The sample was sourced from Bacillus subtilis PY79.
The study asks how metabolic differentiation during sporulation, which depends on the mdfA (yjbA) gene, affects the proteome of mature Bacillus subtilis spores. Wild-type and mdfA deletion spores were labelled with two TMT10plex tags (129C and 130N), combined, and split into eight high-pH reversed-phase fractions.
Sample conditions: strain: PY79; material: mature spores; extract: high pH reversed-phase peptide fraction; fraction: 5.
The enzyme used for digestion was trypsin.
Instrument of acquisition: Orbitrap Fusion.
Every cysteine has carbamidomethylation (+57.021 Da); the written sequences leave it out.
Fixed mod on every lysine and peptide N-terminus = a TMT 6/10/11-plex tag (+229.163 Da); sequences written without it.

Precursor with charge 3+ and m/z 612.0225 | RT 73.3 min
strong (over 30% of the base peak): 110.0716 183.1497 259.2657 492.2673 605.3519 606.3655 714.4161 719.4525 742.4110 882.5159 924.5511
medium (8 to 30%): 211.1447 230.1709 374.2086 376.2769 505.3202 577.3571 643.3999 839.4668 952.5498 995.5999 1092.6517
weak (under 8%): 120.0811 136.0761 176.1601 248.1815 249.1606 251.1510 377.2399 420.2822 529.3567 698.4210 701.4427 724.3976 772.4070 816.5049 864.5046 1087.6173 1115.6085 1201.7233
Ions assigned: {"y1": 376.2769, "y2": 505.3202, "y3": 606.3655, "y4": 719.4525, "y5": 882.5159, "y6": 995.5999, "y7": 1092.6517, "b1": 377.2399, "b2": 492.2673, "b3": 605.3519, "b4": 742.4110, "b5": 839.4668, "b6": 952.5498, "b7": 1115.6085, "y4-H2O": 701.4427, "y5-H2O": 864.5046, "b4-H2O": 724.3976, "a3": 577.3571, "a4": 714.4161, "a6": 924.5511, "a7": 1087.6173, "internal PI-CO": 183.1497, "internal PI": 211.1447, "internal IH": 251.1510, "internal PIY": 374.2086, "immonium H": 110.0716, "immonium F": 120.0811, "immonium Y": 136.0761, "whole tag": 230.1709}
Rank 1: FDIHPIYITEK (prob. 99%)
Modified residues: only the fixed ones
Precursor mass error: +0.8 ppm
Matched intensity: 88%
Bonds covered: 10 of 10
Stretches of unproven order: none